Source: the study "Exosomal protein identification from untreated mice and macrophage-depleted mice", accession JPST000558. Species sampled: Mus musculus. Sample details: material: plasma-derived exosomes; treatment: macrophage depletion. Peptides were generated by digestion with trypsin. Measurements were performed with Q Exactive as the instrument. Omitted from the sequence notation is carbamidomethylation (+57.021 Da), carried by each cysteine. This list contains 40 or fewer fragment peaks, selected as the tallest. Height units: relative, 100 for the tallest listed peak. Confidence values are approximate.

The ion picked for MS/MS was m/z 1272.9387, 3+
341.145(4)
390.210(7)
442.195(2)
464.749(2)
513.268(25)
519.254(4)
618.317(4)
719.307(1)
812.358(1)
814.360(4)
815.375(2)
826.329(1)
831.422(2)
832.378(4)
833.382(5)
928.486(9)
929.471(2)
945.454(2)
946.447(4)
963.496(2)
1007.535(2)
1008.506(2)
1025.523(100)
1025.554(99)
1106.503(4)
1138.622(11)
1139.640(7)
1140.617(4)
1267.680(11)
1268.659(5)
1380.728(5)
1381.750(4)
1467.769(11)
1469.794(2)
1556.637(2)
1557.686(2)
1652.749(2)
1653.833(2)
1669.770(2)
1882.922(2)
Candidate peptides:
* EQTYNTLLCPQDTELQDNWSLELPPNVVEGSAR (90%)
Molecular formula: C164H254N44O59S
Theoretical neutral mass: 3815.7948 Da
Precursor mass error: -0.2 ppm
Intensity explained: 62%
Backbone bonds with an ion: 13 of 32
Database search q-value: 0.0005
Protein: Pregnancy zone protein (Pzp, Q61838)
Location: 925-957
Organism: Mus musculus
Peaks accounted for:
341.145(4) b3-18
390.210(7) y4
442.195(2) int(PQDT)
464.749(2) y9^2
513.268(25) y10^2
519.254(4) y5
618.317(4) y6
719.307(1) b6-18
812.358(1) ?
814.360(4) ?
815.375(2) ?
826.329(1) ?
831.422(2) y8
832.378(4) b7-18
833.382(5) b7-17
928.486(9) y9
929.471(2) ?
945.454(2) b8-18
946.447(4) b8-17
963.496(2) b8
1007.535(2) y10-18
1008.506(2) y10-17
1025.523(100) y10
1025.554(99) ?
1106.503(4) b9-17
1138.622(11) y11
1139.640(7) ?
1140.617(4) ?
1267.680(11) y12
1268.659(5) ?
1380.728(5) y13
1381.750(4) ?
1467.769(11) y14
1469.794(2) ?
1556.637(2) ?
1557.686(2) ?
1652.749(2) ?
1653.833(2) y15
1669.770(2) ?
1882.922(2) y17